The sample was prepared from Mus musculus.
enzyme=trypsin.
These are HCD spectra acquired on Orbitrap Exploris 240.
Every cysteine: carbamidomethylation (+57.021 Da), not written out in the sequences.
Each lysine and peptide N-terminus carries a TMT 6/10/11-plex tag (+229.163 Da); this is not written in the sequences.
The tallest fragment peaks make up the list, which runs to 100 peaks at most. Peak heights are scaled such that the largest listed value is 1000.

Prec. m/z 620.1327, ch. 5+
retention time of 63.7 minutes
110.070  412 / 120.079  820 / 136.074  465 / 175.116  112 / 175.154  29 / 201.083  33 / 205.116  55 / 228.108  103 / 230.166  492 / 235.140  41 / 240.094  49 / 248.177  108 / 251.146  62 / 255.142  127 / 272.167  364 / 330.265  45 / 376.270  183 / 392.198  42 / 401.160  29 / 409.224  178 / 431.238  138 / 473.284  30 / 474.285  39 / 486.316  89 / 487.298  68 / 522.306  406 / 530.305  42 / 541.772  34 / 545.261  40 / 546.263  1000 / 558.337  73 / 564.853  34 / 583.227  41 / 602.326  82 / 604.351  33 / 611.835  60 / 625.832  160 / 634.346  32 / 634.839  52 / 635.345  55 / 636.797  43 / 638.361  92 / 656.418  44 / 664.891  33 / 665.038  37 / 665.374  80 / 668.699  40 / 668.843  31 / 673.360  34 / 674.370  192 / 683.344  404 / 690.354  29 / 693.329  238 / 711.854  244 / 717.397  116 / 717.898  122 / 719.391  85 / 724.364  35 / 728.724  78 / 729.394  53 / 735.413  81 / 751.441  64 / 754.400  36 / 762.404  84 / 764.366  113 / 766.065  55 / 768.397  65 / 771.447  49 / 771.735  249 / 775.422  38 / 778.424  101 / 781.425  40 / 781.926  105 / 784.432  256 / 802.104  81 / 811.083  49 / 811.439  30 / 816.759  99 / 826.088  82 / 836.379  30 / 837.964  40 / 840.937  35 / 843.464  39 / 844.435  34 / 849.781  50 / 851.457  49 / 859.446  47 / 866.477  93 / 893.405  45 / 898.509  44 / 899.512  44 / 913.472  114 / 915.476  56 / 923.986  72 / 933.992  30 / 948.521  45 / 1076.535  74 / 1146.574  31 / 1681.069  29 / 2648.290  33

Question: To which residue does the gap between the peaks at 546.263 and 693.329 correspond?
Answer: A difference of 147.066 is observed; it matches phenylalanine (F), residue mass 147.068.

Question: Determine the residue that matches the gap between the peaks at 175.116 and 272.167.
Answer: The gap equals 97.051 and corresponds to proline (P), which has a residue mass of 97.053.

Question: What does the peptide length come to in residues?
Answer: 20 amino acid residues.

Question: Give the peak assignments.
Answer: 175.116 y1, 272.167 y2, 409.224 y3, 205.116 y3²⁺, 522.306 y4, 784.432 y6, 913.472 y7, 1076.535 y8, 717.397 y9²⁺, 781.425 y10²⁺, 837.964 y11²⁺, 866.477 y12²⁺, 923.986 y13²⁺, 735.413 y14³⁺, 778.424 y15³⁺, 802.104 y16³⁺, 431.238 b2, 546.263 b3, 693.329 b4, 764.366 b5, 893.405 b6, 625.832 b7²⁺, 683.344 b8²⁺, 711.854 b9²⁺, 768.397 b10²⁺, 674.370 b12³⁺, 728.724 b13³⁺, 771.735 b14³⁺, 826.088 b15³⁺, 255.142 y2-NH3, 392.198 y3-NH3, 604.351 y5-NH3, 915.476 y13-NH3²⁺, 201.083 internal AE, 251.146 internal LH, 473.284 internal KN[Deamidated], 486.316 internal QK, 487.298 internal EK, 530.305 internal KN[Deamidated]G, 558.337 internal AEK, 602.326 internal EKN[Deamidated], 656.418 internal GLQK, 673.360 internal AEKN[Deamidated], 110.070 immonium H, 120.079 immonium F, 136.074 immonium Y, 230.166 cleaved tag, 717.898 y9²⁺ M+1

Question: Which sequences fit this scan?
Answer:
1. SNDFAEKN[Deamidated]GLQKYEYVLHPR, 0.99

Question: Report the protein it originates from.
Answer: Lysocardiolipin acyltransferase 1 (Lclat1, Q3UN02), residues 177 to 196.

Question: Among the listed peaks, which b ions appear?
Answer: b2, b3, b4, b5, b6, b7, b8, b9, b10, b12, b13, b14 and b15.

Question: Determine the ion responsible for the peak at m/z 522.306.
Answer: For m/z 522.306, the assignment is y4: the last 4 residues (LHPR), charge 1+.

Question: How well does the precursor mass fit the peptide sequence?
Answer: The computed m/z is 620.1403; the error is therefore -12.2 ppm.